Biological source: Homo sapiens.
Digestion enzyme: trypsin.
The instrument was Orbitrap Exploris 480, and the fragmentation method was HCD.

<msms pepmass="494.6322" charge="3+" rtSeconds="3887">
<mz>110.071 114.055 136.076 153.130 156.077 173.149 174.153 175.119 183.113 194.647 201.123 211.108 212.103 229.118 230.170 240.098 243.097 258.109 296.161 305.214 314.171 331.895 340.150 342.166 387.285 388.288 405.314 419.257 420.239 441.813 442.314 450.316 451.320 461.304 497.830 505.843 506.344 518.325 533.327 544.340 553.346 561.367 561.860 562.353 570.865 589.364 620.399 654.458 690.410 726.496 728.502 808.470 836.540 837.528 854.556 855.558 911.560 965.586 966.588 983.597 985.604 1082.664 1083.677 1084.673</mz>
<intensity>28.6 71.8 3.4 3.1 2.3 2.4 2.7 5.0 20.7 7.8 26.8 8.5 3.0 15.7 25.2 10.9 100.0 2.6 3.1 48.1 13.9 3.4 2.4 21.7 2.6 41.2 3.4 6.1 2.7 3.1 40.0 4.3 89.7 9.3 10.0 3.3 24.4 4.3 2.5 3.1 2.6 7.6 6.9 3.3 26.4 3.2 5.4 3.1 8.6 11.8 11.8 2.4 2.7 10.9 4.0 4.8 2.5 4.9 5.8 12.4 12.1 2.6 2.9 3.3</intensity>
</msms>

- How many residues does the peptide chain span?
  Number of residues: 7.

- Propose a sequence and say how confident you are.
  [Acetyl]-AEVEQK[TMTpro]K[TMTpro] (0.99)

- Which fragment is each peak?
  114.055 b1, 201.123 internal EV-CO, 211.108 internal EV-H2O, 229.118 internal EV, 240.098 internal EQ-H2O, 243.097 b2, 258.109 internal EQ, 305.214 whole tag, 314.171 a3, 342.166 b3, 442.314 y2++, 451.320 y1, 497.830 y3-NH3++, 506.344 y3++, 561.367 internal QK[TMTpro], 561.860 y4-H2O++, 562.353 y4-NH3++, 570.865 y4++, 620.399 y5++, 690.410 internal EQK[TMTpro]

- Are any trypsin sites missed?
  The enzyme failed to cut after K6, giving a count of 1.

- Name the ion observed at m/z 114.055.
  The m/z 114.055 peak is b1, meaning the first residue (A), charge 1+.

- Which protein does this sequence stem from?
  Small ribosomal subunit protein uS19 (RPS15, P62841), residues 2 to 8.